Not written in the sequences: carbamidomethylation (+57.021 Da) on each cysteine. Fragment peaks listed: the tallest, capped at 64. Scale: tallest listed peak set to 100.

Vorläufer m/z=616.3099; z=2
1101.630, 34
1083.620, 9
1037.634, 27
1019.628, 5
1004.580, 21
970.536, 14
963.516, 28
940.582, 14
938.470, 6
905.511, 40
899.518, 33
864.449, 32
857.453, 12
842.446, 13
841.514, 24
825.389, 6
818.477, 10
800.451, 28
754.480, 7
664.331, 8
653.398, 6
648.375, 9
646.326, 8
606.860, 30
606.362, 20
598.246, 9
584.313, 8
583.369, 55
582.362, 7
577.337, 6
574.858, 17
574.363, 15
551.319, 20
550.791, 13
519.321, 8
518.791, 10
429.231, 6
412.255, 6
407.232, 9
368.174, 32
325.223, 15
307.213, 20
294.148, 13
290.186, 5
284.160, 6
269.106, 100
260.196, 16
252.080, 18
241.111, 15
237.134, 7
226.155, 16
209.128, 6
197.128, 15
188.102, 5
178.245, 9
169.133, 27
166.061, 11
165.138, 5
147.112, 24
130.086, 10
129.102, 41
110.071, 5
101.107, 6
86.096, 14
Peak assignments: immonium L/I = 86.096, immonium K = 101.107, immonium H = 110.071, y1-H2O+ = 129.102, y1-NH3+ = 130.086, y1+ = 147.112, a2+ = 241.111, b2+ = 269.106, y2+ = 294.148, b3+ = 368.174, y3+ = 407.232, int(VSIE) = 429.231, y9-CH4SO++ = 518.791, y9++ = 550.791, p-CH4SO++ = 584.313, y5-H2O+ = 646.326, y5+ = 664.331, y7-CH4SO+ = 800.451, b7+ = 825.389, y7+ = 864.449, y8-CH4SO+ = 899.518, b8+ = 938.470, y8+ = 963.516
Possible identities:
- MHVSIEQLM(ox)K - very high
Elemental formula: C52H90N14O16S2; Theoretical neutral mass: 1230.6101 Da; Explained intensity: 42%; Bonds covered: 7 of 9; Neutral mass: 1230.605 Da; Order taken from the database: S4-I5, E6-Q7

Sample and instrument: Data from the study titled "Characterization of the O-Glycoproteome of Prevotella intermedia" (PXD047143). Sample: Prevotella intermedia ATCC 25611 = DSM 20706. The sample: strain: ATCC 25611. Protease for the digest: trypsin. Acquired on Orbitrap Fusion Lumos.